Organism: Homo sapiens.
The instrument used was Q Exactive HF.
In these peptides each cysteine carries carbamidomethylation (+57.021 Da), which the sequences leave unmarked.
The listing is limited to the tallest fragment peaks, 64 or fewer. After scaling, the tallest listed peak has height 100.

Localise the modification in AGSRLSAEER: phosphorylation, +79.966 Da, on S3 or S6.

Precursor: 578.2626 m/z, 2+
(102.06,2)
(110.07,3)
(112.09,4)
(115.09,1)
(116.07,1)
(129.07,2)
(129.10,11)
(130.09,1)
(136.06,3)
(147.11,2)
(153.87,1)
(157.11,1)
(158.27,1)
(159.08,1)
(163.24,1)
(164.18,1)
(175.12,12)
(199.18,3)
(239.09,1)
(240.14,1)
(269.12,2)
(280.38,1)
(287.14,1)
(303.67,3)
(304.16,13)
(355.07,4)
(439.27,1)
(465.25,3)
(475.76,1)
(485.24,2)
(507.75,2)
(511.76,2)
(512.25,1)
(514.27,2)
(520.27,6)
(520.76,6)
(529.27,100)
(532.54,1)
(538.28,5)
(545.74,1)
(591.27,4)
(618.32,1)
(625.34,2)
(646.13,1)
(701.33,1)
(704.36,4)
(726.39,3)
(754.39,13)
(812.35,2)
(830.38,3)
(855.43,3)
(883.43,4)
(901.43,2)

The location is S3: AGS[Phospho]RLSAEER. Putting the modification on S3 matches y5 at 591.27 and y6 at 704.36; putting it on S6 does not.

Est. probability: 99%
Peak assignments: imm(E) 102.06, imm(R-17) 112.09, b2 129.07, y1-18 157.11, internal-SA 159.08, y1 175.12, y2-17 287.14, y2 304.16, y8-98(2+) 465.25, prec-98(2+) 529.27, y5 591.27, b7-98 625.34, y6 704.36, b8-98 754.39, b9-98 883.43